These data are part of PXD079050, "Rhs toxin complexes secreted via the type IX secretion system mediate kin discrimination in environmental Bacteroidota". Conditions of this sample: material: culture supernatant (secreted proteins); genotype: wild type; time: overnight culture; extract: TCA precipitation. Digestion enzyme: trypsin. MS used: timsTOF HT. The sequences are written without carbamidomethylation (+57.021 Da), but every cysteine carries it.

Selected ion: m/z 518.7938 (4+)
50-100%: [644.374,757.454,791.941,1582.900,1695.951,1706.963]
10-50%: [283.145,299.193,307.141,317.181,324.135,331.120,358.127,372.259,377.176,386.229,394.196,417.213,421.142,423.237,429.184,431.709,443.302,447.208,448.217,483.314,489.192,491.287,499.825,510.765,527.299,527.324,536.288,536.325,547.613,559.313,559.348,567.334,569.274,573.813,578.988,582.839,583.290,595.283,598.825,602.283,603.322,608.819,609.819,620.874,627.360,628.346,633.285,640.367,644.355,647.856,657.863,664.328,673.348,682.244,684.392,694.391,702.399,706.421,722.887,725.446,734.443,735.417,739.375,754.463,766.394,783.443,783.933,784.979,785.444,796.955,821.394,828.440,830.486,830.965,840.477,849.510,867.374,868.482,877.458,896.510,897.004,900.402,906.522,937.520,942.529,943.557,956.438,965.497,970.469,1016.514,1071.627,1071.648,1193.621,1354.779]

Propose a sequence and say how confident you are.
VYNLDINGLKNALSNAPKK
Assignment confidence: 99%

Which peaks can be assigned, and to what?
372.259 y3, 377.176 b3, 443.302 y4, 527.299 y10-NH3^2+, 620.874 y12^2+, 644.374 y6, 734.443 y14^2+, 757.454 y7, 783.443 y15-NH3^2+, 791.941 y15^2+, 896.510 y17-H2O^2+, 897.004 y17-NH3^2+, 942.529 y9, 1354.779 y13, 1582.900 y15, 1695.951 y16

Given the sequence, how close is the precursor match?
Theoretical m/z = 518.7929, thus error = +1.7 ppm.

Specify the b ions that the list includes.
b3.